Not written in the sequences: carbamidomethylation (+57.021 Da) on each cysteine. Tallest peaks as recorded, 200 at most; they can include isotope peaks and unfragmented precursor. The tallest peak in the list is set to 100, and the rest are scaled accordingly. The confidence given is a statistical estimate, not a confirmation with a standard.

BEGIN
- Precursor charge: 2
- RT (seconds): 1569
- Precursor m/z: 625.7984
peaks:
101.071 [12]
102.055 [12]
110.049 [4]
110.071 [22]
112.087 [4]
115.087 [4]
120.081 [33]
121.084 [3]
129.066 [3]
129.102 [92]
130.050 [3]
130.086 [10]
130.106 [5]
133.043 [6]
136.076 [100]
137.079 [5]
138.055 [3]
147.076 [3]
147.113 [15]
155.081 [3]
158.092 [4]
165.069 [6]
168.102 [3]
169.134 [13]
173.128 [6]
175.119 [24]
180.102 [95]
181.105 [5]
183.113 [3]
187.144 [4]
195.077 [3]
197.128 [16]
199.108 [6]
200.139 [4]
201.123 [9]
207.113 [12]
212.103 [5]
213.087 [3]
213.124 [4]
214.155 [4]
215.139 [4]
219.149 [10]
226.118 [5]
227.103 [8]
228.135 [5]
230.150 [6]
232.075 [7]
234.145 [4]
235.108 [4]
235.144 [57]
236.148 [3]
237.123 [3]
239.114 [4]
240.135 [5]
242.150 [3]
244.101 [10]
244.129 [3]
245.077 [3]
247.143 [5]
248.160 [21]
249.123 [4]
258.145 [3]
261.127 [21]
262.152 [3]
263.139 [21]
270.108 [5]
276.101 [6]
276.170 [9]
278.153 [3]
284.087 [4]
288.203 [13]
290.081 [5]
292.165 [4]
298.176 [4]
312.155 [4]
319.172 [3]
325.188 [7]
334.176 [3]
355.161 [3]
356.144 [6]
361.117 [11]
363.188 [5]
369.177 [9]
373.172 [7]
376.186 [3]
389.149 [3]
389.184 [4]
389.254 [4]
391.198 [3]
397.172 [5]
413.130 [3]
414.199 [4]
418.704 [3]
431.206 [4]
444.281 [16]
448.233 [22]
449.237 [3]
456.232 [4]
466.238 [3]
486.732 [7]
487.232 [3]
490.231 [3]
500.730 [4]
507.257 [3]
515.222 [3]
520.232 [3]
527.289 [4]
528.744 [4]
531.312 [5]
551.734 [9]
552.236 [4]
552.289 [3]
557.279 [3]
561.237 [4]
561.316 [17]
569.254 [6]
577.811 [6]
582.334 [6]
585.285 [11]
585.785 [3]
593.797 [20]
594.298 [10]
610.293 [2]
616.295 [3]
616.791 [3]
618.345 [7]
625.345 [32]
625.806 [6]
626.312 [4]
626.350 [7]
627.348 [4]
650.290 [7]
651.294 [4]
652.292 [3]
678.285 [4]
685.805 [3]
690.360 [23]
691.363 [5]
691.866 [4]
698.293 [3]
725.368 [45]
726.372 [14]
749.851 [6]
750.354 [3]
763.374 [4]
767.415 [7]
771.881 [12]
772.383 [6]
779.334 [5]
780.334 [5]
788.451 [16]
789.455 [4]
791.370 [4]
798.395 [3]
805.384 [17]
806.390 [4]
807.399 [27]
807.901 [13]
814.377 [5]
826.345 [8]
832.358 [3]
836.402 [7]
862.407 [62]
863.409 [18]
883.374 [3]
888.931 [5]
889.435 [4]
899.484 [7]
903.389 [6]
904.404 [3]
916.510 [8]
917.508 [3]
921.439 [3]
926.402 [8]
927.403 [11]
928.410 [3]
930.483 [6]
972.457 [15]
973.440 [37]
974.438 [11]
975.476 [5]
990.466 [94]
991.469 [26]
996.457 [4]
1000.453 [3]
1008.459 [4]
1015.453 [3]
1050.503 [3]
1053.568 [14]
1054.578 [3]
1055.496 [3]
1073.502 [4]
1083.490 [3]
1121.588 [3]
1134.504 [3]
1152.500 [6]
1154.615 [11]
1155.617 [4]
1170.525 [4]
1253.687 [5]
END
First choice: LM(ox)QGDEICLR
Chance of being right: 0.99
Mods: oxidation on M2 | Theoretical neutral mass: 1249.5795 Da | Precursor error: +2.2 ppm | Bonds covered: 9 of 9 | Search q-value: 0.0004 | Observed mass: 1249.582 Da | Residues whose order the peaks leave open: none
Annotation: 175.119 y1 | 288.203 y2 | 448.233 y3 | 561.316 y4 | 690.360 y5 | 805.384 y6 | 862.407 y7 | 990.466 y8 | 569.254 y9++ | 261.127 b2 | 389.184 b3 | 561.237 b5 | 158.092 y1-NH3 | 431.206 y3-NH3 | 972.457 y8-H2O | 973.440 y8-NH3 | 486.732 y8-H2O++ | 1073.502 y9-CH4SO | 197.128 b2-CH4SO | 325.188 b3-CH4SO | 593.797 parent-CH4SO++ | 101.071 immonium Q | 102.055 immonium E | 112.087 immonium R-NH3 | 133.043 immonium C(cam) | 449.237 y3 isotope | 487.232 y8-H2O++ isotope | 594.298 parent-CH4SO++ isotope | 691.363 y5 isotope | 806.390 y6 isotope | 863.409 y7 isotope | 974.438 y8-NH3 isotope | 991.469 y8 isotope
Looks chimeric with: VYACEVTHQGLSSPVTK/3 at m/z 625.98, with 147.113 y1 | 248.160 y2 | 263.139 b2 | 334.176 b3 | 444.281 y4 | 531.312 y5 | 618.345 y6 | 788.451 y8 | 916.510 y9 | 1053.568 y10 | 1154.615 y11 | 1253.687 y12

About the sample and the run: The sample under study is from Homo sapiens. Experimental condition: material: right atrium biopsy; clinical group: mitral valve regurgitation; fraction: 8. Protease used: trypsin. Instrument: Q Exactive; fragmentation: HCD.